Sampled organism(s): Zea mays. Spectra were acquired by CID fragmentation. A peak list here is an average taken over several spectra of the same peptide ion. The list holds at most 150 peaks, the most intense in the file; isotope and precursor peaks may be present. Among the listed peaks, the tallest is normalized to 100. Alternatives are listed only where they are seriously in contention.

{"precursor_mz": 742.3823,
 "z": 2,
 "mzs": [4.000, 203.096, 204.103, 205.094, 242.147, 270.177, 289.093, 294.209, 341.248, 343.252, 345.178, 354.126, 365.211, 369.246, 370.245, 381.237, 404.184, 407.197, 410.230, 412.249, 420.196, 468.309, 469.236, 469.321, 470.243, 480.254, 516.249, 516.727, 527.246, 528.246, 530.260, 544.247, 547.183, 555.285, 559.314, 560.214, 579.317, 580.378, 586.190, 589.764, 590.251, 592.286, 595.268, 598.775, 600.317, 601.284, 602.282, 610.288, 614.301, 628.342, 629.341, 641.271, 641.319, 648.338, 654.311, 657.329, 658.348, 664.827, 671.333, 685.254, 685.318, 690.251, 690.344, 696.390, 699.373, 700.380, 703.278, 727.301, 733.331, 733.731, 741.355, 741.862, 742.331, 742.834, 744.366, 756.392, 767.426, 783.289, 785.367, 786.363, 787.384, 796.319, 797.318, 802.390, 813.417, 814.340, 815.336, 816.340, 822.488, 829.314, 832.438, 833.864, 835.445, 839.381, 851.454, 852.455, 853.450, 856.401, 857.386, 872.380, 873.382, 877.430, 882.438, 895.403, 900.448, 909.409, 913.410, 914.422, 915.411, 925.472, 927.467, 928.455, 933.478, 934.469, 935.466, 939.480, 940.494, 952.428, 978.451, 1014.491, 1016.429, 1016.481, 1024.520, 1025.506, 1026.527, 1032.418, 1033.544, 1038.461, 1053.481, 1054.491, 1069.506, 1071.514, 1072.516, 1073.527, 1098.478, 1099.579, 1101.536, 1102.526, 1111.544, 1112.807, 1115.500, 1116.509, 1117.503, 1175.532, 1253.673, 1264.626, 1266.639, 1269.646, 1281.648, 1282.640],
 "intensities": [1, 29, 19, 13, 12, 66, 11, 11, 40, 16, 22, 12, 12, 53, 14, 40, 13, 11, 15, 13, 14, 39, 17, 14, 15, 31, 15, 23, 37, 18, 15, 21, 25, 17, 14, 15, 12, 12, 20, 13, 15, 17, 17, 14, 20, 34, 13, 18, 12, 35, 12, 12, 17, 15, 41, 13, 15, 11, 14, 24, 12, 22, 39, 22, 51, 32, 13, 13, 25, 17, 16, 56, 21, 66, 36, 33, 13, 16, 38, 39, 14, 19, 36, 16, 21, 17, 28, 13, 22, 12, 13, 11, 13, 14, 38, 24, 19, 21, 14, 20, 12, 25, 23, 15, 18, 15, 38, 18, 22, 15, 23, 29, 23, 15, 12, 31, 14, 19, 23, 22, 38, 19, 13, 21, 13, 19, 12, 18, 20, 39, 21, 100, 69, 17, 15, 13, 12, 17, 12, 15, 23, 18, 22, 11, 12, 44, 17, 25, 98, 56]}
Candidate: GVLVVC[Carbamidomethyl]AGGNSGPLPS
Conf.: 99%
Modifications: carbamidomethylation on C6
Elemental formula: C63H106N18O21S
Explained intensity: 35%
Bond coverage: 11 of 15
Residues whose order the peaks leave open: G1-L3, P13-L14, P15-S16
What each peak is: 203.096 = y_2 | 270.177 = b_3 | 289.093 = internal C[Carbamidomethyl]AG | 341.248 = a_4 | 365.211 = internal GPLP | 369.246 = b_4 | 370.245 = b_4 M+1 | 468.309 = b_5 | 628.342 = b_6 | 629.341 = b_6 M+1 | 654.311 = y_7-NH3 | 671.333 = y_7 | 699.373 = b_7 | 700.380 = b_7 M+1 | 756.392 = b_8 | 785.367 = y_9 | 813.417 = b_9 | 839.381 = y_10-NH3 | 856.401 = y_10 | 927.467 = b_10 | 1014.491 = b_11 | 1016.429 = y_11 | 1053.481 = b_12-H2O | 1054.491 = b_12-NH3 | 1071.514 = b_12 | 1072.516 = b_12 M+1 | 1073.527 = b_12 M+2 | 1098.478 = y_12-NH3 | 1115.500 = y_12 | 1116.509 = y_12 M+1 | 1117.503 = y_12 M+2 | 1264.626 = b_14-NH3 | 1281.648 = b_14 | 1282.640 = b_14 M+1